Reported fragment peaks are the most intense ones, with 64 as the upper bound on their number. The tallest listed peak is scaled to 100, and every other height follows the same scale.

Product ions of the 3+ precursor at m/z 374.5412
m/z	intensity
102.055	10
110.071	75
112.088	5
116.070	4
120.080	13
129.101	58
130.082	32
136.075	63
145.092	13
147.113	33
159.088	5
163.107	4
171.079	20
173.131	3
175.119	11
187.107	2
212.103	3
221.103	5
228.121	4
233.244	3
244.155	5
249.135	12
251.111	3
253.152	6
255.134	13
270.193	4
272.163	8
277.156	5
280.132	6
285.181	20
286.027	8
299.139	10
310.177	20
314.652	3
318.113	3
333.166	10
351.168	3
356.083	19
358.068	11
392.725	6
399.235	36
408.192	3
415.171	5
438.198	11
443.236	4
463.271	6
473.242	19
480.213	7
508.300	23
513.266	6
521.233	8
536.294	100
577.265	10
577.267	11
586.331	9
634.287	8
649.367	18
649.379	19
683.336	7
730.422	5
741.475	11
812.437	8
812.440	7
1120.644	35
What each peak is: y1+ +K 147.113, y2+ +Y 310.177, y3+ +Y 473.242, y4+ +I 586.331, b2+ +RL 270.193, b3+ +E 399.235, b4+ +H 536.294, b5+ +I 649.379, b6+ +Y 812.440, y1-H2O+ 129.101, a4+ 508.300, IY internal 277.156, immonium E 102.055, immonium H 110.071, immonium R-NH3 112.088, immonium Y 136.075
Proposed peptides:
1) RLEHIYYK [99%]
Chemical formula: C53H80N14O13
Calculated mass: 1120.6029 Da
Bonds covered: 6 of 7
Precursor neutral mass: 1120.602 Da
Stretches of unproven order: R1-L2

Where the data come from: The digestion used trypsin.